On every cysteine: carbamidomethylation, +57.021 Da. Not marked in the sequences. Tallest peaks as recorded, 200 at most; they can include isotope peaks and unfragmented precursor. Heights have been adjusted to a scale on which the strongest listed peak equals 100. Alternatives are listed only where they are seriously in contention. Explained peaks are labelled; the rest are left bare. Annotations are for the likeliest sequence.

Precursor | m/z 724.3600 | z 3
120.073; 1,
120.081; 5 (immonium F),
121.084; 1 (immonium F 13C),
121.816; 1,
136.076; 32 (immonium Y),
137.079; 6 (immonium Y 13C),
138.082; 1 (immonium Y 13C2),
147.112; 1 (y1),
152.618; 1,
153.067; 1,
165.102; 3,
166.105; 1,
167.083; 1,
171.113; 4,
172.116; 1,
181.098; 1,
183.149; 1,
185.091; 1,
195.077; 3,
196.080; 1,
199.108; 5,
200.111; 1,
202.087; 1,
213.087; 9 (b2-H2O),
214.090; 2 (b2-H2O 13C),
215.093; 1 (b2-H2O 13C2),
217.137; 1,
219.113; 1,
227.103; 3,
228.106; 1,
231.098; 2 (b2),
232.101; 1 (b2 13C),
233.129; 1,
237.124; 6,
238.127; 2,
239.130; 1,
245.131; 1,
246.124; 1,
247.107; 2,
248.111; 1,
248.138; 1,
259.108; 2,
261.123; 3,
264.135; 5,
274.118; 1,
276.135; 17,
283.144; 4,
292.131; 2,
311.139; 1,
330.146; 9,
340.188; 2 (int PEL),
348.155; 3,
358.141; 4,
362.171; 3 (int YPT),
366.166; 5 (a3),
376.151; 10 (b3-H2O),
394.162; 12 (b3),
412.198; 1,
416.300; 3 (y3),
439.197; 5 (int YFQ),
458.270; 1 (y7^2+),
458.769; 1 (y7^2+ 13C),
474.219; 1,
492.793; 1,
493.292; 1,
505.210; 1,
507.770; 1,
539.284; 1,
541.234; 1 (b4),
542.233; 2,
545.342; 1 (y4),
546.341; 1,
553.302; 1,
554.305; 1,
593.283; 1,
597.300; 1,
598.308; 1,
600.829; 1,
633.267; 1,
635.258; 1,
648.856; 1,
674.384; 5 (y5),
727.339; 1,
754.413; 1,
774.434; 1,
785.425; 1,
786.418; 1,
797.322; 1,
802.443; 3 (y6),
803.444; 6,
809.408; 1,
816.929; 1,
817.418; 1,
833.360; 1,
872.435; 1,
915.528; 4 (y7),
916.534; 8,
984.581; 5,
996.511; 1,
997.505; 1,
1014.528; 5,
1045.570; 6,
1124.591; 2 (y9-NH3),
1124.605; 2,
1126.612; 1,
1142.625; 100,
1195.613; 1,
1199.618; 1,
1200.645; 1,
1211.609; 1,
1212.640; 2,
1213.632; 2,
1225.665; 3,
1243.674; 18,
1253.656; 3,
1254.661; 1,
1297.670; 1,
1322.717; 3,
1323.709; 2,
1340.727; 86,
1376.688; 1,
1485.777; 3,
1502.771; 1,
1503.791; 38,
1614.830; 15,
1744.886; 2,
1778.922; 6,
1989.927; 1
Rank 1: [+42.0106]-STYFQYPTPELQEELRK (near certain, 99%)
Modifications: acetylation on the N-terminus
Explained intensity: 21%
Cleavages seen: 9 of 16
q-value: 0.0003
Residues the ladder does not order: S1-T2, Q5-E10, L15-R16

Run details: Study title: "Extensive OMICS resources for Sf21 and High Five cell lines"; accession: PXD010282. The study's record names Spodoptera frugiperda and Trichoplusia ni. Sample details: strain: High Five; material: cells; extract: tryptic peptides, high pH reversed-phase prefractionated; method: MaxQuant Andromeda peak list, HCD FTMS. The peptides result from digestion with trypsin. Charge deconvolution was applied to those fragments whose charge was readable.